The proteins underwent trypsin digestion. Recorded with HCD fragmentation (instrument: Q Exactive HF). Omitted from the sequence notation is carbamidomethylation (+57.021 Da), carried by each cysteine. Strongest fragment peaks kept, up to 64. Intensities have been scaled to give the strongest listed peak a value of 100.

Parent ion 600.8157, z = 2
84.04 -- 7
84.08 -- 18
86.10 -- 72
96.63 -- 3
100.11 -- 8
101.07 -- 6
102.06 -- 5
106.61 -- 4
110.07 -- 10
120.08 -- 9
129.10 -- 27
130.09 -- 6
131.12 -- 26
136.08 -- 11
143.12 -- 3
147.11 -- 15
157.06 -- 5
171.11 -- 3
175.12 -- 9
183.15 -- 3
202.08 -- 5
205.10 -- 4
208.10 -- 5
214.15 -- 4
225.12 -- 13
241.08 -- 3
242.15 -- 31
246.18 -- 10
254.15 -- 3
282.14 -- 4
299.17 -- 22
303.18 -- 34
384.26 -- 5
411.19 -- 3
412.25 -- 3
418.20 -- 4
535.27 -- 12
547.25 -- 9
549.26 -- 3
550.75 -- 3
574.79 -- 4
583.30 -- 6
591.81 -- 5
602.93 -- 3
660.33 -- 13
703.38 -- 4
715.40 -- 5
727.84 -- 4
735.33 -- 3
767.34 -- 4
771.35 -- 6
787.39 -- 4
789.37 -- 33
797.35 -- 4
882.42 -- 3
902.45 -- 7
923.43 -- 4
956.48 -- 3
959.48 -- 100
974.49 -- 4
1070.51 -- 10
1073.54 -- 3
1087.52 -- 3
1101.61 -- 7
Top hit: LQGIELEDQR
Probability: 99%
Mods: none | Molecular formula: C50H85N15O19 | Bonds covered: 9 of 9 | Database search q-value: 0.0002 | Measured neutral mass: 1199.617 Da | Order taken from the database: none
Ions assigned:
84.04 -- 7 [immonium E-H2O]
84.08 -- 18 [unknown]
86.10 -- 72 [immonium L/I]
96.63 -- 3 [unknown]
100.11 -- 8 [unknown]
101.07 -- 6 [immonium Q]
102.06 -- 5 [immonium E]
106.61 -- 4 [unknown]
110.07 -- 10 [unknown]
120.08 -- 9 [unknown]
129.10 -- 27 [unknown]
130.09 -- 6 [unknown]
131.12 -- 26 [unknown]
136.08 -- 11 [unknown]
143.12 -- 3 [internal-GI-CO]
147.11 -- 15 [unknown]
157.06 -- 5 [unknown]
171.11 -- 3 [internal-GI]
175.12 -- 9 [y1+]
183.15 -- 3 [unknown]
202.08 -- 5 [unknown]
205.10 -- 4 [unknown]
208.10 -- 5 [unknown]
214.15 -- 4 [a2+]
225.12 -- 13 [b2-NH3+]
241.08 -- 3 [unknown]
242.15 -- 31 [b2+]
246.18 -- 10 [unknown]
254.15 -- 3 [unknown]
282.14 -- 4 [b3-NH3+]
299.17 -- 22 [b3+]
303.18 -- 34 [y2+]
384.26 -- 5 [a4+]
411.19 -- 3 [unknown]
412.25 -- 3 [b4+]
418.20 -- 4 [y3+]
535.27 -- 12 [y9-H2O++]
547.25 -- 9 [y4+]
549.26 -- 3 [unknown]
550.75 -- 3 [unknown]
574.79 -- 4 [unknown]
583.30 -- 6 [unknown]
591.81 -- 5 [parent-H2O++]
602.93 -- 3 [unknown]
660.33 -- 13 [y5+]
703.38 -- 4 [unknown]
715.40 -- 5 [unknown]
727.84 -- 4 [unknown]
735.33 -- 3 [unknown]
767.34 -- 4 [unknown]
771.35 -- 6 [y6-H2O+]
787.39 -- 4 [unknown]
789.37 -- 33 [y6+]
797.35 -- 4 [unknown]
882.42 -- 3 [unknown]
902.45 -- 7 [y7+]
923.43 -- 4 [unknown]
956.48 -- 3 [unknown]
959.48 -- 100 [y8+]
974.49 -- 4 [unknown]
1070.51 -- 10 [y9-NH3+]
1073.54 -- 3 [unknown]
1087.52 -- 3 [y9+]
1101.61 -- 7 [unknown]